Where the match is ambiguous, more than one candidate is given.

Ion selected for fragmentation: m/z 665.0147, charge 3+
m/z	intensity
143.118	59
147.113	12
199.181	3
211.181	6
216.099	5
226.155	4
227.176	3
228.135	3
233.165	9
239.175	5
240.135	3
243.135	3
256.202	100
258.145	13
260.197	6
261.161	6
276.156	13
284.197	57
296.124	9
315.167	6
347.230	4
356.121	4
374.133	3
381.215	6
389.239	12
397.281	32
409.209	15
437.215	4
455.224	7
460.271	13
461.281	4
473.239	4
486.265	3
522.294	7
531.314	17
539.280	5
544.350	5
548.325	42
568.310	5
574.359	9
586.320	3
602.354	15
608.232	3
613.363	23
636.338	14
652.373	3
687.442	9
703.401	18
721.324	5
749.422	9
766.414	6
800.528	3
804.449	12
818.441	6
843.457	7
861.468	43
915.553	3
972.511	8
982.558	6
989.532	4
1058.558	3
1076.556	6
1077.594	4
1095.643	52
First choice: (cam)-LLLFSDGNSQGTTAAAIEK (prob. 0.70)
Precursor neutral mass: 1992.022 Da
Matched peaks: a1 at 143.12, y1 at 147.11, int LL-CO at 199.18, int SQ at 216.10, int LL at 227.18, int LF-CO at 233.17, int IE at 243.14, a2 at 256.20, y2-H2O at 258.15, int LF at 261.16, y2 at 276.16, b2 at 284.20, int TAAA at 315.17, int SDGN at 374.13, y3 at 389.24, b3 at 397.28, y10-H2O^2+ at 486.27, y5 at 531.31, b4 at 544.35, y6 at 602.35, y7 at 703.40, y8 at 804.45, y9-H2O at 843.46, y9 at 861.47, y10-NH3 at 972.51, y10 at 989.53, y11-H2O at 1058.56, y11 at 1076.56

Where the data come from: Derived from Sus scrofa domesticus. Decellularized porcine heart extracellular matrix (HEM) hydrogel, used as a scaffold for engineered human cardiac tissues, was profiled by bottom-up proteomics. The design tests reproducibility across production batches from one donor (A#1–A#3) and across different donor hearts (A, B, C). Recorded for this sample: material: decellularized heart extracellular matrix hydrogel. Digested with trypsin. The peptide ions were fragmented by HCD; the mass spectrometer was Q Exactive HF.